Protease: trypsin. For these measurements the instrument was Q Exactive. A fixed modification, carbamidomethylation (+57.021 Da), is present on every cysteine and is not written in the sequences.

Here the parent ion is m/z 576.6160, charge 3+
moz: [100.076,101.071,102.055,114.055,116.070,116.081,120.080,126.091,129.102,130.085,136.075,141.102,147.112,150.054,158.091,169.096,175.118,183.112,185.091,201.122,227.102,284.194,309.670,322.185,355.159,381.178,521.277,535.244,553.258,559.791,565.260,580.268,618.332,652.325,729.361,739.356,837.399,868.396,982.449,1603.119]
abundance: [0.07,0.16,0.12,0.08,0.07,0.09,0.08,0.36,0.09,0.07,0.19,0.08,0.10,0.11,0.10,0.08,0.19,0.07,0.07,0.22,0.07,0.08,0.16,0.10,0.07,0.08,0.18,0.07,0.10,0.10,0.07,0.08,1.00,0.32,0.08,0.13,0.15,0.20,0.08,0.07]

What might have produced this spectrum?
PPEQTVSENQPAQFR
Confidence in the match: high, 99%

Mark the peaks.
175.12 is y1 | 322.19 is y2 | 521.28 is y4 | 618.33 is y5 | 309.67 is y5++ | 553.26 is b5 | 652.33 is b6 | 739.36 is b7 | 868.40 is b8 | 982.45 is b9 | 158.09 is y1-NH3 | 729.36 is y6-NH3 | 535.24 is b5-H2O | 141.10 is internal PA-CO | 169.10 is internal PA | 183.11 is internal TV-H2O | 201.12 is internal TV | 227.10 is internal PE | 355.16 is internal PEQ | 101.07 is immonium Q | 102.06 is immonium E | 120.08 is immonium F